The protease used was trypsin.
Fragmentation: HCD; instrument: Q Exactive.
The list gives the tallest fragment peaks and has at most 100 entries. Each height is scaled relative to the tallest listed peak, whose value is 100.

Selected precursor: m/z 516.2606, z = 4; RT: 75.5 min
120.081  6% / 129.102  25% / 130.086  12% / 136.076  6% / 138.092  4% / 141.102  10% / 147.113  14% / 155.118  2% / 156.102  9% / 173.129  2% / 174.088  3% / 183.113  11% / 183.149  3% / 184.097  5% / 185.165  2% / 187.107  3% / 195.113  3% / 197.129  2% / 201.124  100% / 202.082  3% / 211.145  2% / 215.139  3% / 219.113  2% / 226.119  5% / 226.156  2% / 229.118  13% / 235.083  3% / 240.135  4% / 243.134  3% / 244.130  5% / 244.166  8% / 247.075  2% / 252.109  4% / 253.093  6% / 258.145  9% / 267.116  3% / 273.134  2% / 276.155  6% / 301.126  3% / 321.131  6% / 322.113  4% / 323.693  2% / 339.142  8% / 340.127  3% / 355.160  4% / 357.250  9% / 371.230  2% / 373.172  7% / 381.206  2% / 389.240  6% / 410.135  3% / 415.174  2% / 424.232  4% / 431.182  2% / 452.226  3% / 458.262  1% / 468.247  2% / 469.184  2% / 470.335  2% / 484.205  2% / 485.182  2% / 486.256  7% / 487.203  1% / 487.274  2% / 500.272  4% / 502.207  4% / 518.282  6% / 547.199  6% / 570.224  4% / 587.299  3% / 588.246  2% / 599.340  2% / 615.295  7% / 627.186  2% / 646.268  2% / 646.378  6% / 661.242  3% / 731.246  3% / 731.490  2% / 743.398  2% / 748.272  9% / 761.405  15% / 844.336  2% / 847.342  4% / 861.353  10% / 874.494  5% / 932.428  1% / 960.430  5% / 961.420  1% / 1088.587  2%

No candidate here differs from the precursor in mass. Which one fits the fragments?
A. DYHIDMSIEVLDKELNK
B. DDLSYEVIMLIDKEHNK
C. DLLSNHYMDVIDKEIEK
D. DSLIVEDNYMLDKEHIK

Result: C, DLLSNHYMDVIDKEIEK. Matched b and y ions stand at 1 for A, 2 for B, 11 for C and 1 for D.

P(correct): 99%
Annotated peaks:
  201.12 a2
  129.10 y1-H2O
  761.41 y6
  147.11 y1
  229.12 b2
  130.09 y1-NH3
  258.15 y2-H2O
  339.14 int SNH
  373.17 int DKE
  486.26 int IDKE
  646.38 y5
  136.08 immonium Y
  518.28 y4
  321.13 int SNH-H2O
  389.24 y3
  547.20 int HYMD
  276.16 y2
  244.13 int DK
  874.49 y7
  502.21 int SNHY
  252.11 int NH
  500.27 y4-H2O
  355.16 int DKE-H2O
  215.14 int EI-CO
  452.23 int LSNH
  243.13 int EI
  174.09 int SN-CO
  202.08 int SN
  1088.59 y9
  415.17 int NHY
  371.23 y3-H2O
  323.69 y5 2+
  247.08 int MD
  381.21 y6 2+
  743.40 y6-H2O